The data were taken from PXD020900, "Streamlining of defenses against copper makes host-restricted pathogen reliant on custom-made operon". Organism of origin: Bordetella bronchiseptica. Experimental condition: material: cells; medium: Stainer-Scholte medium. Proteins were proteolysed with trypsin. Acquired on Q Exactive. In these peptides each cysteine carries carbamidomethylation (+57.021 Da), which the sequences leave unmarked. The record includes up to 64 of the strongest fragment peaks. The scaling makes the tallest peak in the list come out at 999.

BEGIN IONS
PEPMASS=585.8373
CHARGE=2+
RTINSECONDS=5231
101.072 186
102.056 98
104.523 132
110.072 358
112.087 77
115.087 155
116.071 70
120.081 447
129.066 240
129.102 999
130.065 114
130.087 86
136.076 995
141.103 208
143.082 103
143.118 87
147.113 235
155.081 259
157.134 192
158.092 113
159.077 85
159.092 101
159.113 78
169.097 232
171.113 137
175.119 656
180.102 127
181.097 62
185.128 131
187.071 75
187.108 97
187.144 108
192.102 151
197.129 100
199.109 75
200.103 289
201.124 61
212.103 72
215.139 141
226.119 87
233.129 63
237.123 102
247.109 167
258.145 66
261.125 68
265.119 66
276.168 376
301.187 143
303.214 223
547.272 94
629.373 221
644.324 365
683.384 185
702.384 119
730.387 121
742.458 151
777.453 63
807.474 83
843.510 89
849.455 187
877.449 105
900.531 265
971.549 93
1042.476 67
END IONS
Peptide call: AGAAGTLGAQVVR
Est. probability: 90%
PTMs: none; Formula: C49H87N17O16; Monoisotopic mass: 1169.6517 Da; Precursor mass error: +7.1 ppm; Share of listed intensity explained: 20%; Bond coverage: 7 of 12; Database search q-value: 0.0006; Source protein: Exported protein (BB0674, A0A0H3LIZ9); Residues: 66-78; Organism: Bordetella bronchiseptica; Residues whose order the peaks leave open: A1-G2, G8-V12
Annotated peaks: {"a2": 101.072, "immonium R-NH3": 112.087, "b2": 129.066, "y1-NH3": 158.092, "y1": 175.119, "b3": 200.103, "y6": 629.373, "y7": 742.458, "y8": 843.510, "y9": 900.531}